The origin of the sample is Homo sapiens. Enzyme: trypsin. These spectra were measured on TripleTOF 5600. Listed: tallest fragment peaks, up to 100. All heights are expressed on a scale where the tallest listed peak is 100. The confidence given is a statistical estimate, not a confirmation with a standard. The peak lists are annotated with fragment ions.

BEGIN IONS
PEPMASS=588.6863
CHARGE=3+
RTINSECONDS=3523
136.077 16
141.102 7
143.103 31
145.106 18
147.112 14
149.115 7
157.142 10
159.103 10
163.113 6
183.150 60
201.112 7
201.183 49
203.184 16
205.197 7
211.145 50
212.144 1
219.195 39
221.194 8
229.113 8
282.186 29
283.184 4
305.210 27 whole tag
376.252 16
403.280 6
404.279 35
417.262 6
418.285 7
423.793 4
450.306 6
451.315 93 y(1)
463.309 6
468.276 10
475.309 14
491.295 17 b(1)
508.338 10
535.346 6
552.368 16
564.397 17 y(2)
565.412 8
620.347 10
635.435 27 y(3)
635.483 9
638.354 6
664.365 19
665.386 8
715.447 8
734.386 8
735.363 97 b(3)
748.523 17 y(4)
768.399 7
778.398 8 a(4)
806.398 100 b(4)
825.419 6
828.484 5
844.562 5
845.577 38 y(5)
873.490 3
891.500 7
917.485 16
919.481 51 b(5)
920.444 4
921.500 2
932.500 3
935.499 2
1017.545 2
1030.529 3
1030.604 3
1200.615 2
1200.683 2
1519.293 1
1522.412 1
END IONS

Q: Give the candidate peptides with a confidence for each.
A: [iTRAQ8plex]-WEDAIPLALK[iTRAQ8plex]
Estimated confidence: 99%

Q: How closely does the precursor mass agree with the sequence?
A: Error in ppm: -4.1 (calculated m/z 588.6887).

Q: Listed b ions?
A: b1, b3, b4 and b5.

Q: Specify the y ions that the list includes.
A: y1, y2, y3, y4 and y5.

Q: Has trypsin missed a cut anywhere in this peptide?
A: None.